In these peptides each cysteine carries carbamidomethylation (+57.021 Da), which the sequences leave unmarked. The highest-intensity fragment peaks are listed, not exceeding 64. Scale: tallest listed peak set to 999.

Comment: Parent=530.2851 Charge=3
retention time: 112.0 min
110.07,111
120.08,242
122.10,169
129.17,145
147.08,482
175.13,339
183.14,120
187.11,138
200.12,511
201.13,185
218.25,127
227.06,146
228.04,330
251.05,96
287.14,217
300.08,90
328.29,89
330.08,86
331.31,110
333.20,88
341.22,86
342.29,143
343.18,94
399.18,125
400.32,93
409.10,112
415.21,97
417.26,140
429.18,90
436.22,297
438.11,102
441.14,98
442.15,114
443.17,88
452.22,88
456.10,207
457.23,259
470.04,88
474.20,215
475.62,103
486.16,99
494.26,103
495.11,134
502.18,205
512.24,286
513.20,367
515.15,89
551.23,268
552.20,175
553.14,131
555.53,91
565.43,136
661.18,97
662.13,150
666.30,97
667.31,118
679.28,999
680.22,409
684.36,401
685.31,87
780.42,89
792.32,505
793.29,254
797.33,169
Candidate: NIITQNLLQDFNR
Estimated probability: 0.99
Molecular formula: C69H113N21O22; Intensity explained: 44%; Cleavages seen: 9 of 12; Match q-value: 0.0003; From protein: DNA-dependent protein kinase catalytic subunit (Prkdc, P97313); Location: 2831-2843; Organism: Mus musculus; Neutral mass: 1587.833 Da
Fragment ions:
y1 175.13
y3 436.22
y4 551.23
y5 679.28
y6 792.32
b2 228.04
b3 341.22
b4 442.15
b6 684.36
b7 797.33
b7²⁺ 399.18
b6-H2O 666.30
a2 200.12
F immonium 120.08
y5 iso1 680.22
b6 iso1 685.31
y6 iso1 793.29

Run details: The sample material stems from Mus musculus. Experimental condition: material: foetal testis; time: embryonic day 16.5; genotype: Spocd1 HA-tagged (Spocd1HA/+); treatment: benzonase; extract: anti-HA immunoprecipitation. Proteolysis was carried out with trypsin. Mass spectrometer: Orbitrap Fusion Lumos. Fragmentation method: HCD. Low-resolution MS/MS; allow 0.5 m/z on fragment masses.